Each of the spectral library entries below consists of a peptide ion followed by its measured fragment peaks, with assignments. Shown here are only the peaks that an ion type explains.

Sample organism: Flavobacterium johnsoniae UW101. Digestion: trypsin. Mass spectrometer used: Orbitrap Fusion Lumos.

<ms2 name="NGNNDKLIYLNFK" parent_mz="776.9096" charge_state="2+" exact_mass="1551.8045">
<mass>130.086 136.076 147.113 172.072 228.133 269.088 294.181 391.199 408.225 498.158 503.327 504.282 521.310 625.357 667.346 684.371 719.893 739.341 756.366 768.398 797.457 852.421 869.448 910.541 1032.515 1038.634 1145.588 1259.638 1267.704</mass>
<intensity>33.38 39.59 92.46 26.58 15.84 20.23 100.00 69.25 91.87 17.96 15.79 22.27 62.13 14.99 14.62 97.08 27.54 20.39 51.65 55.97 75.78 23.19 62.93 54.59 51.94 32.32 22.03 30.56 21.53</intensity>
<ann>"y(1)-NH3" "immonium Y" "y(1)" "b(2)" "int. LN" "b(3)-NH3" "y(2)" "y(3)-NH3" "y(3)" "b(5)-NH3" "int. LIYL" "y(4)-NH3" "y(4)" "y(10)-H2O^2" "y(5)-NH3" "y(5)" "y(12)^2" "b(7)-NH3" "b(7)" "p-NH3^2" "y(6)" "b(8)-NH3" "b(8)" "y(7)" "b(9)" "y(8)" "b(10)" "b(11)" "y(10)"</ann>
</ms2>
Chance of being right: 99%